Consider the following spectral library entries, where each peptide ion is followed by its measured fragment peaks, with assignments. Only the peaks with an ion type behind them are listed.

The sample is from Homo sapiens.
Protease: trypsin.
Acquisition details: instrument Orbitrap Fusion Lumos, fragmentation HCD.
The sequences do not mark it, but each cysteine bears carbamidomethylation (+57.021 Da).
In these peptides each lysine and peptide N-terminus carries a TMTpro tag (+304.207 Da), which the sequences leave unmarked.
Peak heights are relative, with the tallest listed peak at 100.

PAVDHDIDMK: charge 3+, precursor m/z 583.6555
110.0714 62 immonium H
225.0981 6 internal-DH-CO
253.0931 24 internal-DH
305.2143 18 intact tag
368.1201 15 internal-DHD
403.7275 3 b5-H2O++
412.7331 23 b5++
445.3103 4 a2
451.3202 60 y1
461.2412 11 b6-H2O++
467.1881 4 internal-VDHD
470.2466 100 b6++
473.3045 33 b2
481.2038 6 internal-DHDI
526.7896 3 b7++
527.2900 3 b7++ iso1
531.7827 4 y6++
544.3785 8 a3
565.3310 6 y2-NH3
572.3730 21 b3
575.2980 3 b8-H2O++
575.7982 4 b8-H2O++ iso1
577.9839 4 p-NH3+++
687.3997 92 b4
697.3875 48 y3
810.4715 25 y4
824.4580 3 b5
925.4977 18 y5
939.4864 6 b6
1062.5580 4 y6
1167.5936 3 b8
1177.5828 3 y7
Confidence in the match: firm